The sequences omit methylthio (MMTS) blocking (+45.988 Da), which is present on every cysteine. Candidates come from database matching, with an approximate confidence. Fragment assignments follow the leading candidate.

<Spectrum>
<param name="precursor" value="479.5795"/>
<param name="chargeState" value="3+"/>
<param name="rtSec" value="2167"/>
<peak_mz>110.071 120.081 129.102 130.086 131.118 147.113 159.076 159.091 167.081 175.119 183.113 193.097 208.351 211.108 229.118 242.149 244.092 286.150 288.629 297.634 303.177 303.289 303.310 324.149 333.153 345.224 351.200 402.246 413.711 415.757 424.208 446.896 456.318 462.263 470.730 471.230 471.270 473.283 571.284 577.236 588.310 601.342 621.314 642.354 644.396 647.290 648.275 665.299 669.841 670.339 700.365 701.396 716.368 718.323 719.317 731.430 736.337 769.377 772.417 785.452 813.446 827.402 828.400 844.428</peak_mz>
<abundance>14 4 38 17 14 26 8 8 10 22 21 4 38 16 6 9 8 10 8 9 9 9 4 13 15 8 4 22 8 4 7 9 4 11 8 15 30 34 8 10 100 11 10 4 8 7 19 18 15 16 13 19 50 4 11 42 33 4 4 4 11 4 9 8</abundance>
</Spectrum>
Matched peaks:
110.071 imm. H
175.119 y1+
229.118 internal LN(deam)
286.150 y2-NH3+
288.629 b5-H2O++
297.634 b5++
303.177 y2+
324.149 b6-H2O++
333.153 b6++
351.200 y6++
402.246 y3+
473.283 y4+
571.284 y5-NH3+
577.236 b5-NH3+
588.310 y5+
647.290 b6-H2O+
648.275 b6-NH3+
665.299 b6+
701.396 y6+
718.323 b7-H2O+
719.317 b7-NH3+
736.337 b7+
Matches:
1) QQHEAAALN(deam)AVQR (very strong, 99%)
Modifications: deamidation on N9
Chemical formula: C59H97N21O21
Precursor mass error: -0.1 ppm
Bond coverage: 8 of 12
Stretches of unproven order: Q1-A5

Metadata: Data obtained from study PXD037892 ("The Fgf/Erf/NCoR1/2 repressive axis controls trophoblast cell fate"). Sample species: Mus musculus. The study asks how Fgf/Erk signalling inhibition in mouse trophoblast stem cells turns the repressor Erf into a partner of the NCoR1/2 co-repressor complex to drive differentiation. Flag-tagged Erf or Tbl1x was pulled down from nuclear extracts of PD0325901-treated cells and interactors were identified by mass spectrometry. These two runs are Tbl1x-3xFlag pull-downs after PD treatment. Conditions of this sample: strain: TSGFP trophoblast stem cell line; material: trophoblast stem cells; genotype: Tbl1x-3xFlag overexpression; treatment: PD0325901; dose: 3 µM; extract: anti-FLAG co-immunoprecipitation of nuclear extract, on-bead digest; method: Q Exactive HF. The sample was digested using trypsin. Fragment ions were generated by HCD.